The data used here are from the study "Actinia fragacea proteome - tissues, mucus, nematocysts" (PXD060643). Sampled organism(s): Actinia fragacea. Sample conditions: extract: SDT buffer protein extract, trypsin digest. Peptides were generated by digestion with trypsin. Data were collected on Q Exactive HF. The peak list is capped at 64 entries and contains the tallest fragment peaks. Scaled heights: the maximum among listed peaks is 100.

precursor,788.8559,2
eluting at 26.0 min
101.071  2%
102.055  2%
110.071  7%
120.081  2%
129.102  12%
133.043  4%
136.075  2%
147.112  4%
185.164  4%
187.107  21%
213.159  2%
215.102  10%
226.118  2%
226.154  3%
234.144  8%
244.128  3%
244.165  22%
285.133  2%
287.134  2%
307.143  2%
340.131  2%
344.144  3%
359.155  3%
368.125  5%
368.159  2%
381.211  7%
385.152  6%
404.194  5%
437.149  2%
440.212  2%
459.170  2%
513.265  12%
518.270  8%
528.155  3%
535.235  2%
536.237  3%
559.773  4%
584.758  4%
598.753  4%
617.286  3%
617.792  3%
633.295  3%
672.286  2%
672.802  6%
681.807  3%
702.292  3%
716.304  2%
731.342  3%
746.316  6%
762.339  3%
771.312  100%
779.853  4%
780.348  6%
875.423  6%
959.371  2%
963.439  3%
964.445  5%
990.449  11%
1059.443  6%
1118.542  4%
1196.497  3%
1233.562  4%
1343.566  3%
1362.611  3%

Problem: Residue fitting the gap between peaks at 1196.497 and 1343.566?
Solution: With a residue mass of 147.068, phenylalanine (F) matches the gap of 147.069.

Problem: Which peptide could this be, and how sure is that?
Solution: DVEDKDLEDHFSK
Conf.: confident, 99%

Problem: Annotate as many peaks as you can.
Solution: 147.112 [y1] | 234.144 [y2] | 381.211 [y3] | 518.270 [y4] | 633.295 [y5] | 762.339 [y6] | 875.423 [y7] | 990.449 [y8] | 1118.542 [y9] | 559.773 [y9(2+)] | 1233.562 [y10] | 617.286 [y10(2+)] | 1362.611 [y11] | 681.807 [y11(2+)] | 731.342 [y12(2+)] | 215.102 [b2] | 344.144 [b3] | 459.170 [b4] | 702.292 [b6] | 1059.443 [b9] | 1196.497 [b10] | 598.753 [b10(2+)] | 1343.566 [b11] | 672.286 [b11(2+)] | 129.102 [y1-18] | 672.802 [y11-18(2+)] | 187.107 [a2] | 779.853 [precursor-18(2+)] | 780.348 [precursor-17(2+)] | 359.155 [internal DKD] | 102.055 [imm(E)] | 110.071 [imm(H)] | 120.081 [imm(F)] | 617.792 [y10(2+)+i]

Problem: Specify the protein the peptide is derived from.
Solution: Glycine-rich RNA-binding protein-like isoform X1 (LOC116299049, A0A6P8I4P7, Actinia tenebrosa), residues 16 to 28 (not unique: other genes encoding it, 1).

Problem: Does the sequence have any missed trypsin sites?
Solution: Count: 1. Location: after K5.